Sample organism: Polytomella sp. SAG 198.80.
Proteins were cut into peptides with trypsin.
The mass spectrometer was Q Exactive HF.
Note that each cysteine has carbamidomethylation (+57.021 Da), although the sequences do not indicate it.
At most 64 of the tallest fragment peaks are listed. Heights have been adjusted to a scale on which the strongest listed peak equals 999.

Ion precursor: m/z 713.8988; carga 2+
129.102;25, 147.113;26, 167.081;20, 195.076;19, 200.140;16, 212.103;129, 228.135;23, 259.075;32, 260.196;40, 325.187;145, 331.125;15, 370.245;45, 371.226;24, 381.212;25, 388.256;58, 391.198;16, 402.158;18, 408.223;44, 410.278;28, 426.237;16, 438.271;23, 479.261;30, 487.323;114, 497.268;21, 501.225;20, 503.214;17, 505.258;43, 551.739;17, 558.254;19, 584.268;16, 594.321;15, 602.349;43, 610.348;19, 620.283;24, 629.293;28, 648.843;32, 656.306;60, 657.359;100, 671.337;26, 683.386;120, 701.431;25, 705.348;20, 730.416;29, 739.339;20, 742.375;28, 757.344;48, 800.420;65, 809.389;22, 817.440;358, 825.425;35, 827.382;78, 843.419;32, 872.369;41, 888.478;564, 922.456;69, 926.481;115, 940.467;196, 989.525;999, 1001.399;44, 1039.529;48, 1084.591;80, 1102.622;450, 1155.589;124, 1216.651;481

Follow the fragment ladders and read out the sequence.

Taking the precursor at m/z 713.8988 with its charge of 2+, we get a neutral mass of 1425.783 Da.

y ladder from the C-terminus, baseline water + proton = 19.018:
y1 147.113: +128.095 = K
y2 260.196: +113.083 = L/I
y3 388.256: +128.060 = Q
y4 487.323: +99.067 = V
y5 602.349: +115.026 = D
y7 817.440: +215.091 = a gap that fits N + T, or Q + S (order open)
y8 888.478: +71.038 = A
y9 989.525: +101.047 = T
y11 1216.651: +227.126 = a gap that fits A + R, or L/I + N, or Q + V (order open)
Last y -> MH+ (whole peptide): 210.14 = a gap that fits L/I + P (order open)

Take a proton (1.007) as the start and read the b series from the N-terminus:
b? 325.187: +324.180 = an unassigned stretch
b? 438.271: +113.084 = L/I
b? 940.467: +502.196 = an unassigned stretch

b 325.187 plus y 1216.651 differs from the neutral mass plus two protons by 114.04 = N

Together the steps give [210.14]NLTA[215.091]DVQLK, with each open stretch written as its mass. Leu and Ile weigh the same, so both are written L.

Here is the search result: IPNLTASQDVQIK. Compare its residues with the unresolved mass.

210.14 = IP (calculated 210.137)
215.091 = SQ (calculated 215.091)
The whole peptide comes to 1425.783 Da, against 1425.783 measured.

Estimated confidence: 99%
Labelled peaks: 989.525 y9; 888.478 y8; 1216.651 y11; 817.440 y7; 940.467 b9; 325.187 b3; 212.103 internal-PN; 487.323 y4; 657.359 y12^2+; 1084.591 y10-18; 922.456 b9-18; 800.420 y7-17; 388.256 y3; 370.245 y3-18; 602.349 y5; 260.196 y2; 648.843 y12-17^2+; 410.278 a4; 147.113 y1; 129.102 y1-18; 371.226 y3-17; 228.135 internal-NL; 438.271 b4; 497.268 internal-PNLTA; 402.158 internal-ASQD; 426.237 internal-PNLT; 200.140 internal-NL-28; 331.125 internal-SQD